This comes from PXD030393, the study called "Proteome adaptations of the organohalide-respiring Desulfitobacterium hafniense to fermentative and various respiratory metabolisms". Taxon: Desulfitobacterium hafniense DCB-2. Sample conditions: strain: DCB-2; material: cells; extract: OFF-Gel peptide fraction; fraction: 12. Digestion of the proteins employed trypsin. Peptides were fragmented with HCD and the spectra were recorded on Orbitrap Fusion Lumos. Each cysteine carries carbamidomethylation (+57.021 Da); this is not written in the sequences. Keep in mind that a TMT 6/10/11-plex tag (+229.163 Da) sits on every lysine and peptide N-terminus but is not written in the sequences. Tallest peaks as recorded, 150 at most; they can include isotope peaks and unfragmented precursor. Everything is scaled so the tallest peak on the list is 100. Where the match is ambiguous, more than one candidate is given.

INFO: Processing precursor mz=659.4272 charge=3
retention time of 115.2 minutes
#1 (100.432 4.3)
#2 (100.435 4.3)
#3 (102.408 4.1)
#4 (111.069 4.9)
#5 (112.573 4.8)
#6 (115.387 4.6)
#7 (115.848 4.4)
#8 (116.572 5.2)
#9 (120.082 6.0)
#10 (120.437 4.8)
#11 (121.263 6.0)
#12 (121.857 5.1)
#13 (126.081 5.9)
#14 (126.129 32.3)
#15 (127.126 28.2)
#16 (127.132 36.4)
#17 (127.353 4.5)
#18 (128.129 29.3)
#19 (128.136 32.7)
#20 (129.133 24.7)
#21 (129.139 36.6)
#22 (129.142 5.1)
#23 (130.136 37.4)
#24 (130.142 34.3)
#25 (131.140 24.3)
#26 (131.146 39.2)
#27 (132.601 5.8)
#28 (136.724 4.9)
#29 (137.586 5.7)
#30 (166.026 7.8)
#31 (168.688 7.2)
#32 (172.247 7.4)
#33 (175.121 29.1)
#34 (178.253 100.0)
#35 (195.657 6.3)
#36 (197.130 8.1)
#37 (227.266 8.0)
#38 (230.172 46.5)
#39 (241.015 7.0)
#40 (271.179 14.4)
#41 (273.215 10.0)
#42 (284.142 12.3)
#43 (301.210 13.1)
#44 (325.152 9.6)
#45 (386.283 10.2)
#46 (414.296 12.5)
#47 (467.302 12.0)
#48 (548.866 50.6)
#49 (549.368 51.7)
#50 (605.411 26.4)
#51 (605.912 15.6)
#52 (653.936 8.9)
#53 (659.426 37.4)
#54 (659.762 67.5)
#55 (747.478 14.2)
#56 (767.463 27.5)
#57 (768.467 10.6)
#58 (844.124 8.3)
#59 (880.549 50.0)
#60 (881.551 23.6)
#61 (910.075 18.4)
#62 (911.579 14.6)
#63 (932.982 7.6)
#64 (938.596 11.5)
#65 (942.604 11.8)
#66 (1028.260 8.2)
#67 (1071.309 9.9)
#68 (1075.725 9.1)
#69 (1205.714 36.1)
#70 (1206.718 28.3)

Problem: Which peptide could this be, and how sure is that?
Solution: AIKPLDLPWPVLR
Probability correct: 99%

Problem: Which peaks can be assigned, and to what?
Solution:
175.12  y1+
767.46  y6+
880.55  y7+
1205.71  y10+
301.21  b1+
414.30  b2+
386.28  b3++
548.87  b6++
605.41  b7++
653.94  b8++
271.18  y2-NH3+
467.30  y4-NH3+
273.22  a1+
659.43  precursor+++
230.17  intact tag
126.13  reporter
127.13  reporter
127.13  reporter
128.13  reporter
128.14  reporter
129.13  reporter
129.14  reporter
129.14  reporter
130.14  reporter
130.14  reporter
131.14  reporter
131.15  reporter
549.37  b6++ isotope
605.91  b7++ isotope
659.76  precursor+++ isotope
768.47  y6+ isotope
881.55  y7+ isotope
1206.72  y10+ isotope

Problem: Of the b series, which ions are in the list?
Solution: b1, b2, b3, b6, b7 and b8.

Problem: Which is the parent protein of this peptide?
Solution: Uncharacterized protein (Dhaf_1263, B8G1A5), residues 145 to 157.

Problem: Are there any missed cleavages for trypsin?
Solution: Missed cleavages: none.

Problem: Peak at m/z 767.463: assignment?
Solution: Peak at m/z 767.463, assigned y6+: the last 6 residues (PWPVLR), charge 1+.